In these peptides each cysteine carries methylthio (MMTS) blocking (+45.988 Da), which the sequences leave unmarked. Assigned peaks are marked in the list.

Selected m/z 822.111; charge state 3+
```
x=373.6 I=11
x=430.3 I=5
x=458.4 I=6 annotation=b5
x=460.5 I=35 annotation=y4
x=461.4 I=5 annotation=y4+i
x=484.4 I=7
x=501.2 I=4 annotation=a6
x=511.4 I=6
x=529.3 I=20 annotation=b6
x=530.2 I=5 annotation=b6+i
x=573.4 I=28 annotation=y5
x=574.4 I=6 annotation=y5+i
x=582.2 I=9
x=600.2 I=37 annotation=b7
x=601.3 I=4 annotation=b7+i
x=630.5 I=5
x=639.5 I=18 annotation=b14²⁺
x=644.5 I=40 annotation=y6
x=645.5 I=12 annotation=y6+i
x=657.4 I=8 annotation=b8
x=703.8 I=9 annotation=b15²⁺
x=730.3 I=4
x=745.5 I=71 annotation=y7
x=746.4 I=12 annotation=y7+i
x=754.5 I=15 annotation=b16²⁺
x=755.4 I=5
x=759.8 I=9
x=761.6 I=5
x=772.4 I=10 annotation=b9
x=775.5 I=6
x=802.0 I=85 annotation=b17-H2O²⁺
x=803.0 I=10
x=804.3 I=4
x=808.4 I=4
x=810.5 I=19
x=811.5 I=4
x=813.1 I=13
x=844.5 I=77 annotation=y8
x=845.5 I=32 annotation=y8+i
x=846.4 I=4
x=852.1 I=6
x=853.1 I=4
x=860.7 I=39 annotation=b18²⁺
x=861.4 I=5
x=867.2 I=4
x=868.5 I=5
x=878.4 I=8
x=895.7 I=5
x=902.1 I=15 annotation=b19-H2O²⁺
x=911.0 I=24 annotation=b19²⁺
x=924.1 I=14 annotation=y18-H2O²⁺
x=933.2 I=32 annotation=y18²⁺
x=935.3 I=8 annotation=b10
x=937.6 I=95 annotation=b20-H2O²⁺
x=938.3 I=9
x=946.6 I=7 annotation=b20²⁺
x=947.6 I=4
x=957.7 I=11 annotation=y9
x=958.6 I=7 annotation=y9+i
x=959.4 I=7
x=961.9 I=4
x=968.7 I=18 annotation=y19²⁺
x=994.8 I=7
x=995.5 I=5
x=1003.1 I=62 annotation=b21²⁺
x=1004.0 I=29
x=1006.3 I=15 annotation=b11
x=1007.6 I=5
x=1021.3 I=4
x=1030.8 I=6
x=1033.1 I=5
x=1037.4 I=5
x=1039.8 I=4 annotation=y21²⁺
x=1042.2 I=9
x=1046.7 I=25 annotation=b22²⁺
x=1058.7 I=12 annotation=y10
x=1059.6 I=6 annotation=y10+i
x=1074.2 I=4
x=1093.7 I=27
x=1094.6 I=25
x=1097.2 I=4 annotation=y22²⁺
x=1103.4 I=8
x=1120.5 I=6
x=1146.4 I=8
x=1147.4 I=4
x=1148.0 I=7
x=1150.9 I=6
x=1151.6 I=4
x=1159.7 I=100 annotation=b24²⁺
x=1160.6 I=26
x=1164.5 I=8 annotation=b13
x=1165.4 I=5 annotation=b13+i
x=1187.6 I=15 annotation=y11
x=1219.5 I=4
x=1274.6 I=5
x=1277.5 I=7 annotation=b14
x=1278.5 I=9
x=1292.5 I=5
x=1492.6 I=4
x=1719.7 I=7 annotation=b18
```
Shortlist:
* AVTDAAAGDYASAIETLVTAISLIK (prob. 0.99)
Modifications: none
Elemental formula: C109H182N26O38
Intensity explained: 72%
Cleavages seen: 20 of 24
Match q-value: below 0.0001
Measured neutral mass: 2463.311 Da

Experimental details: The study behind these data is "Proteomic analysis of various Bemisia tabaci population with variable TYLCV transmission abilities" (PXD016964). The sample analysed here came from Bemisia tabaci. Conditions of this sample: material: whole adult insects; medium: cotton seedlings. The digesting enzyme was trypsin. Instrument | LTQ Orbitrap Velos. Expect fragment mass errors of up to 0.5 m/z.